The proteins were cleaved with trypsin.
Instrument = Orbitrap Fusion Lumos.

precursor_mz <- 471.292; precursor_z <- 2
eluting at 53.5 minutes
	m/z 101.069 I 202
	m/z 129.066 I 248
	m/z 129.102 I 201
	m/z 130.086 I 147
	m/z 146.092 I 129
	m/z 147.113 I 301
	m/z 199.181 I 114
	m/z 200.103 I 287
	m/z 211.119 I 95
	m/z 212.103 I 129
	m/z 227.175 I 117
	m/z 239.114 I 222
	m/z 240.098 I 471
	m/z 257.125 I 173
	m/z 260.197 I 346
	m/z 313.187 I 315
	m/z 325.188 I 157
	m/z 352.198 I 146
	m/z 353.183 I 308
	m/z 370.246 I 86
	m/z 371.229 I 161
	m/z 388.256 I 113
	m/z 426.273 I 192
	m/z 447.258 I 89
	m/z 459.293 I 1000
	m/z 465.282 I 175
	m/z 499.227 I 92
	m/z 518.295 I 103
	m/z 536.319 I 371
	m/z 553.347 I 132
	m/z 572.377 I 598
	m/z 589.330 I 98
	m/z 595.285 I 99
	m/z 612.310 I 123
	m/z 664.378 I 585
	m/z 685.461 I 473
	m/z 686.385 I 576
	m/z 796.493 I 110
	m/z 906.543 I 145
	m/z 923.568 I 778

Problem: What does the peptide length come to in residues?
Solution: 8 amino acid residues.

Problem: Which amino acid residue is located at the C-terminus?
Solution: Lysine, K.

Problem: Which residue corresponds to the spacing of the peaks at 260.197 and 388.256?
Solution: The peaks are 128.059 apart, matching glutamine (Q) with residue mass 128.059.

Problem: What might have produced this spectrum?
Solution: QQLIAQIK
How sure: very high, 99%

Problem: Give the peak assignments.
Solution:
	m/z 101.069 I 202 ?
	m/z 129.066 I 248 ?
	m/z 129.102 I 201 y(1)-H2O
	m/z 130.086 I 147 y(1)-NH3
	m/z 146.092 I 129 ?
	m/z 147.113 I 301 y(1)
	m/z 199.181 I 114 int(LI-CO)
	m/z 200.103 I 287 int(AQ)
	m/z 211.119 I 95 ?
	m/z 212.103 I 129 ?
	m/z 227.175 I 117 int(LI)
	m/z 239.114 I 222 b(2)-H2O
	m/z 240.098 I 471 b(2)-NH3
	m/z 257.125 I 173 b(2)
	m/z 260.197 I 346 y(2)
	m/z 313.187 I 315 int(IAQ)
	m/z 325.188 I 157 ?
	m/z 352.198 I 146 b(3)-H2O
	m/z 353.183 I 308 b(3)-NH3
	m/z 370.246 I 86 y(3)-H2O
	m/z 371.229 I 161 y(3)-NH3
	m/z 388.256 I 113 y(3)
	m/z 426.273 I 192 int(QLIA)
	m/z 447.258 I 89 ?
	m/z 459.293 I 1000 y(4)
	m/z 465.282 I 175 b(4)-H2O
	m/z 499.227 I 92 ?
	m/z 518.295 I 103 ?
	m/z 536.319 I 371 b(5)-H2O
	m/z 553.347 I 132 ?
	m/z 572.377 I 598 y(5)
	m/z 589.330 I 98 ?
	m/z 595.285 I 99 ?
	m/z 612.310 I 123 ?
	m/z 664.378 I 585 b(6)-H2O
	m/z 685.461 I 473 y(6)
	m/z 686.385 I 576 ?
	m/z 796.493 I 110 y(7)-NH3
	m/z 906.543 I 145 ?
	m/z 923.568 I 778 ?
Likely also present: GAQQNIIPAATGAAK, 3+, precursor 470.93. Ions: b(2) 129.066, y(5) 447.258, b(5) 499.227, y(6) 518.295, y(7) 589.330, b(6) 612.310, y(8) 686.385